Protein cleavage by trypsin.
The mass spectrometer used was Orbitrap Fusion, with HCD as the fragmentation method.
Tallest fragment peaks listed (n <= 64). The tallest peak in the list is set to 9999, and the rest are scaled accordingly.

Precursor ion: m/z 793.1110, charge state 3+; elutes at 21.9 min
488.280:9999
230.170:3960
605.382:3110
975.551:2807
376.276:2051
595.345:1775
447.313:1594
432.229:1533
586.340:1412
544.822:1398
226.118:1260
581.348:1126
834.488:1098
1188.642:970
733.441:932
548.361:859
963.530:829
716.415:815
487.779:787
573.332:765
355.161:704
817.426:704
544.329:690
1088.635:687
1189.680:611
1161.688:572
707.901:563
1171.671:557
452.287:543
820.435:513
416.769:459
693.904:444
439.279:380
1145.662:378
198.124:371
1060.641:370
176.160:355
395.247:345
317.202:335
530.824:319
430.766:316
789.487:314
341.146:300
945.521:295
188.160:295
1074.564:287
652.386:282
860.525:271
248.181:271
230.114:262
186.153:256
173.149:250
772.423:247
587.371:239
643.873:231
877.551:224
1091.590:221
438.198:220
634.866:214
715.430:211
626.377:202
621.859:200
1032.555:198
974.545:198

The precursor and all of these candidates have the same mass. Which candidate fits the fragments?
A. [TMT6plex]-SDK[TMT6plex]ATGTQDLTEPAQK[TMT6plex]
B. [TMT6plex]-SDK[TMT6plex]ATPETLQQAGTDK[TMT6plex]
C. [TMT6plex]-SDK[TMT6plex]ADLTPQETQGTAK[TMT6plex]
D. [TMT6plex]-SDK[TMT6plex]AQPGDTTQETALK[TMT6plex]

Answer: C
Matching the b and y ions to the spectrum gives 7 for A, 7 for B, 24 for C and 7 for D.

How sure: 99%
Explained peaks: 376.276 = y1, 447.313 = y2, 548.361 = y3, 605.382 = y4, 733.441 = y5, 834.488 = y6, 963.530 = y7, 1091.590 = y8, 1188.642 = y9, 317.202 = b1, 432.229 = b2, 789.487 = b3, 395.247 = b3(2+), 860.525 = b4, 430.766 = b4(2+), 975.551 = b5, 488.280 = b5(2+), 1088.635 = b6, 544.822 = b6(2+), 1189.680 = b7, 595.345 = b7(2+), 643.873 = b8(2+), 707.901 = b9(2+), 772.423 = b10(2+), 587.371 = y4-H2O, 715.430 = y5-H2O, 716.415 = y5-NH3, 945.521 = y7-H2O, 1074.564 = y8-NH3, 1171.671 = b7-H2O, 586.340 = b7-H2O(2+), 634.866 = b8-H2O(2+), 1060.641 = a6, 1161.688 = a7, 198.124 = internal-PQ-CO, 226.118 = internal-PQ, 230.114 = internal-TQ, 355.161 = internal-PQE, 544.329 = internal-DK[TMT6plex]A, 230.170 = whole tag